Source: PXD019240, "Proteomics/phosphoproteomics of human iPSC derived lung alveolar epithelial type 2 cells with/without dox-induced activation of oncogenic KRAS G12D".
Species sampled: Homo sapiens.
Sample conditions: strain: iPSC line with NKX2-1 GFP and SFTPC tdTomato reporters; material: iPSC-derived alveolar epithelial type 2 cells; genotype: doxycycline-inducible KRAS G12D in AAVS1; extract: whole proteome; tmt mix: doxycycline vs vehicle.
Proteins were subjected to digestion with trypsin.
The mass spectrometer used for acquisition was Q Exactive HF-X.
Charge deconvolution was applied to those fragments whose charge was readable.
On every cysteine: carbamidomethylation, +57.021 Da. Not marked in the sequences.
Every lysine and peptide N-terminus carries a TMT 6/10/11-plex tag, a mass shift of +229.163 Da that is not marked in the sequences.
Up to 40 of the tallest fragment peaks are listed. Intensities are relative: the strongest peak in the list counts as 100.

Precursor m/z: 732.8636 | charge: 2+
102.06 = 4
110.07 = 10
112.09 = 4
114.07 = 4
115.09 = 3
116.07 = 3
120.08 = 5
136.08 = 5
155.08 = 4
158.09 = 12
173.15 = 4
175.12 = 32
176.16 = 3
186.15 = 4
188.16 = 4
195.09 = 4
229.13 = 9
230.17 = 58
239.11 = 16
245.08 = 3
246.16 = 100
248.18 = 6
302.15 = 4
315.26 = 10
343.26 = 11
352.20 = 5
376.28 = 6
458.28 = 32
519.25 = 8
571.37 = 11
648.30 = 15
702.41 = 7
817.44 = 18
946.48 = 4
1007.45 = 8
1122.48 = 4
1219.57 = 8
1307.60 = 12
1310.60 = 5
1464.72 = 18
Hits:
1. LDLMDEGTDAR: 0.99
Error: -0.2 ppm; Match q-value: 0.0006; Observed mass: 1463.713 Da
Fragment matches:
imm. E: 102.06
imm. R-NH3: 112.09
y1-NH3: 158.09
y1: 175.12
y2-NH3: 229.13
cleaved tag: 230.17
internal DE: 245.08
y2: 246.16
a1: 315.26
b1: 343.26
b2: 458.28
y5: 519.25
b3: 571.37
y6: 648.30
b4: 702.41
b5: 817.44
b6: 946.48
y9: 1007.45
y10: 1122.48
b9: 1219.57
prec: 1464.72